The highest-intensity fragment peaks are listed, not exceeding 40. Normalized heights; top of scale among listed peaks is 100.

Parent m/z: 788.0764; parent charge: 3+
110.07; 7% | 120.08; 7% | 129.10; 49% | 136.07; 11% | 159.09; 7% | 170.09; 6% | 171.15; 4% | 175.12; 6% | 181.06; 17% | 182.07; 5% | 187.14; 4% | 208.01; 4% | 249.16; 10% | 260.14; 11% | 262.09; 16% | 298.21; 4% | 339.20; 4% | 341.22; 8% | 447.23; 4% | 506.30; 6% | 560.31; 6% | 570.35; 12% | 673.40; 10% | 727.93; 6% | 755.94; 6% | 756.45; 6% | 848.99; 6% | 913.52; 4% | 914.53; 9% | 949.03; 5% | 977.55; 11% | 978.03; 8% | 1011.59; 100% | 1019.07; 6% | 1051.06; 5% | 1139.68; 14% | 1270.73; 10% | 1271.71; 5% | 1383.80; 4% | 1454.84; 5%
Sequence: NM[+15.9949]M[+15.9949]GAEELALMKPGAILINASR (high, 90%)
Chemical formula: C99H172N28O32S3; Calculated monoisotopic mass: 2361.1855 Da; Explained intensity: 62%; Cleavages seen: 15 of 21; Neutral mass: 2361.207 Da; Order taken from the database: N1-M2, E7-L8, G14-I16, N19-S21
Peak identities: 1011.59 (y10) | 262.09 (b2) | 1139.68 (y11) | 570.35 (y11^2+) | 260.14 (internal-MK) | 977.55 (y19^2+) | 1270.73 (y12) | 673.40 (y6) | 914.53 (y9) | 341.22 (internal-LIN) | 560.31 (y5) | 506.30 (y10^2+) | 848.99 (y16^2+) | 727.93 (y14^2+) | 175.12 (y1) | 1051.06 (y20^2+) | 949.03 (y18^2+) | 1454.84 (y14) | 339.20 (internal-PGAI) | 447.23 (y4) | 298.21 (internal-LAL) | 913.52 (y17^2+) | 1383.80 (y13)

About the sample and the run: Digestion protease: trypsin. Instrument = Q Exactive; fragmentation = HCD.